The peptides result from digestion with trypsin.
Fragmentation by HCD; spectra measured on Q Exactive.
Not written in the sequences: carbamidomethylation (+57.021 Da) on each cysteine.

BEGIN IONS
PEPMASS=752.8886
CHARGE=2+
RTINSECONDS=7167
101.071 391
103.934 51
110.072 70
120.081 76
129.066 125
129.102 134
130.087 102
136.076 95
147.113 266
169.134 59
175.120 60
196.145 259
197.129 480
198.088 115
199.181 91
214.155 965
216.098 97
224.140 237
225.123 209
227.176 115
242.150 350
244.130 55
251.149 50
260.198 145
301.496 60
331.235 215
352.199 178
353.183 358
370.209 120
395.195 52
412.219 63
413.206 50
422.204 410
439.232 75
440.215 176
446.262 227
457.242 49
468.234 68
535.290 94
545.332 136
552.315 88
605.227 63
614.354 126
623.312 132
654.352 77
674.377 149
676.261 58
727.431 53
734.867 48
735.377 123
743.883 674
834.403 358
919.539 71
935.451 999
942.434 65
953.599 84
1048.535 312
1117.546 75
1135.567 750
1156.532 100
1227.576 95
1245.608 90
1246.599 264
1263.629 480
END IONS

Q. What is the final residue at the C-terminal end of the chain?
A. The residue is lysine (K).

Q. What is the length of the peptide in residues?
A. A total of 13 residues.

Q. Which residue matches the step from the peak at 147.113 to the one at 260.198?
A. The spacing comes out at 113.085. That corresponds to leucine or isoleucine (L/I), residue mass 113.084.

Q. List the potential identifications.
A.
* QIQSLTCEVDALK | 0.99

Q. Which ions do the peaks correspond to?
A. 935.451 is y8, 214.155 is a2, 1135.567 is y10, 743.883 is parent-H2O++, 1263.629 is y11, 101.071 is a1, 353.183 is b3-NH3, 834.403 is y7, 242.150 is b2, 1048.535 is y9, 147.113 is y1, 1246.599 is y11-NH3, 224.140 is b2-H2O, 446.262 is y4, 331.235 is y3, 225.123 is b2-NH3, 352.199 is b3-H2O, 440.215 is b4-NH3, 674.377 is y6, 260.198 is y2, 545.332 is y5, 129.102 is y1-H2O, 623.312 is y11-H2O++, 370.209 is b3, 198.088 is internal-QS-H2O, 130.087 is y1-NH3, 1156.532 is b10-H2O, 216.098 is internal-QS, 1227.576 is b11-H2O, 1245.608 is y11-H2O, 552.315 is b5-H2O, 654.352 is b6-NH3, 439.232 is b4-H2O, 468.234 is y8++, 942.434 is b8-H2O, 457.242 is b4

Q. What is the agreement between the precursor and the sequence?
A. Compared with the calculated m/z (752.8874), the error amounts to +1.6 ppm.

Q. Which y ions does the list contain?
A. y1, y2, y3, y4, y5, y6, y7, y8, y9, y10 and y11.